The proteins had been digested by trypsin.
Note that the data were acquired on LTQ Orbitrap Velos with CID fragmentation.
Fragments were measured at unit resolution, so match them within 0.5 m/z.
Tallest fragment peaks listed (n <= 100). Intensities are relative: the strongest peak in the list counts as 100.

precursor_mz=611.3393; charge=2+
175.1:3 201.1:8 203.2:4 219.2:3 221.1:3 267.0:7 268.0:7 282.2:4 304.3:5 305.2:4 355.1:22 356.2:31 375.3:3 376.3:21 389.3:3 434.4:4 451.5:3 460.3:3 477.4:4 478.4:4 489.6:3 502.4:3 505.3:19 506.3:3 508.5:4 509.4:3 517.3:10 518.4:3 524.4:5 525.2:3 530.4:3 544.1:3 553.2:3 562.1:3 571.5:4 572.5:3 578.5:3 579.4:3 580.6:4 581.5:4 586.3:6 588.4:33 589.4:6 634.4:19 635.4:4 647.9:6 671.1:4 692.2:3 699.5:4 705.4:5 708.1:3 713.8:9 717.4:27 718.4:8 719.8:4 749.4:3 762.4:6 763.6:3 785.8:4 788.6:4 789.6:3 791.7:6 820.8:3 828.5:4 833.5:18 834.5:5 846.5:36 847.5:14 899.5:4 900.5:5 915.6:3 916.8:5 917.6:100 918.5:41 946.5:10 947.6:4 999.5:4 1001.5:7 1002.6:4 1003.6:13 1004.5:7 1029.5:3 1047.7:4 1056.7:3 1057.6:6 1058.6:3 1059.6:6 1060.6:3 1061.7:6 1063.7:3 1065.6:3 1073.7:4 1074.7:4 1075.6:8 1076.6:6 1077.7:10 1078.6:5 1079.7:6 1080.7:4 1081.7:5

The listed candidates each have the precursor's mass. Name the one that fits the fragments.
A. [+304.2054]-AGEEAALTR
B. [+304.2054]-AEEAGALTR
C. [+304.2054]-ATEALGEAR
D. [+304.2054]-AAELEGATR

It's B: [+304.2054]-AEEAGALTR.

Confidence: 99%
Fragment annotation: 175.1 = y1; 389.3 = y3; 460.3 = y4; 517.3 = y5; 588.4 = y6; 717.4 = y7; 846.5 = y8; 376.3 = b1; 505.3 = b2; 634.4 = b3; 705.4 = b4; 762.4 = b5; 833.5 = b6; 946.5 = b7; 1047.7 = b8; 699.5 = y7-H2O; 828.5 = y8-H2O; 477.4 = a2; 506.3 = b2 M+1; 518.4 = y5 M+1; 589.4 = y6 M+1; 635.4 = b3 M+1; 718.4 = y7 M+1; 763.6 = b5 M+1; 834.5 = b6 M+1; 847.5 = y8 M+1; 947.6 = b7 M+1